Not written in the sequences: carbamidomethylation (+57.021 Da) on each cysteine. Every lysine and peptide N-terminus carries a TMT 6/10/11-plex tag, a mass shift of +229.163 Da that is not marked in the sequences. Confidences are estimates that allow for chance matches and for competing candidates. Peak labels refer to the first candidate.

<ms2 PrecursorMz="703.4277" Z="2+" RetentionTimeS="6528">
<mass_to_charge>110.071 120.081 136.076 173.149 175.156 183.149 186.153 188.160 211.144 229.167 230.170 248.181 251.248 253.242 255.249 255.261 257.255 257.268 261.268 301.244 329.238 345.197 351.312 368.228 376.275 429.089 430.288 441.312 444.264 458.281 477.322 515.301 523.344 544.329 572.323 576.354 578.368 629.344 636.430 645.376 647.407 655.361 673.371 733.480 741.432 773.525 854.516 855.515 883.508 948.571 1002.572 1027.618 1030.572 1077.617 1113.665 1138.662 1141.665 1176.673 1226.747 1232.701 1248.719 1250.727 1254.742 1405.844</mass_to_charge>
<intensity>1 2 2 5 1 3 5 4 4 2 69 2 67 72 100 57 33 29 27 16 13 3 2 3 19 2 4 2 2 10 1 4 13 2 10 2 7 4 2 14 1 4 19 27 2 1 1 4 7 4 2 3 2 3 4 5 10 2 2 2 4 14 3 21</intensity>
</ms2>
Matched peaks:
| m/z | ion |
|---|---|
| 120.08 | immonium F |
| 230.17 | whole tag |
| 301.24 | a1 |
| 329.24 | b1 |
| 376.28 | y1 |
| 430.29 | a2 |
| 458.28 | b2 |
| 515.30 | b3 |
| 523.34 | y2 |
| 544.33 | a4 |
| 572.32 | b4 |
| 636.43 | y3 |
| 645.38 | a5 |
| 655.36 | b5-H2O |
| 673.37 | b5 |
| 733.48 | y4 |
| 855.52 | a7 |
| 883.51 | b7 |
| 948.57 | y7 |
| 1030.57 | b8 |
| 1077.62 | y8 |
| 1405.84 | precursor |
Proposed peptide: VEGGTPLFK
Assignment confidence: very high, 99%
Theoretical neutral mass: 1404.8382 Da; Mass error: +1.8 ppm; Taxon: Cyprinodon variegatus

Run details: The sample was taken from Cyprinodon variegatus. Experimental condition: run type: fraction series; material: liver; sex: male; TMT mix: 5 ethinyl estradiol 100 ng/L pools and 5 solvent control (DMSO) pools; time: 7 days exposure. Digestion of the proteins employed trypsin. Instrument used: LTQ Orbitrap Elite.